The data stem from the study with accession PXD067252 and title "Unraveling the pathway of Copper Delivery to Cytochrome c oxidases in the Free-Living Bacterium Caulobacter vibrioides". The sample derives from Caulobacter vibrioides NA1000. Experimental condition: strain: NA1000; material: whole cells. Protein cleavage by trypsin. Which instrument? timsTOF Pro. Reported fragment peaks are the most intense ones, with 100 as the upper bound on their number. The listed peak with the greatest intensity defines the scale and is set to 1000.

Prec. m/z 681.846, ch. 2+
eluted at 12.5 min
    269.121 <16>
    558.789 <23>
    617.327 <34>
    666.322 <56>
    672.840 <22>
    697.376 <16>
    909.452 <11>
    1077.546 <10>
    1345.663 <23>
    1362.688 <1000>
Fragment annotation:
y6	697.376
y8 +PD	909.452
y10 +PA	1077.546
y11^2 +R	617.327
b6	666.322
parent-18^2	672.840
parent	1362.688
Proposed peptide: ERPAPDSVHQAR (strong)
Chemical formula: C56H91N21O19; Matched intensity: 95%; Source protein: Triphosphate tunnel metalloenzyme family protein (CCNA_03637, A0A0H3CDM4); Location: 252-263; Organism: Caulobacter vibrioides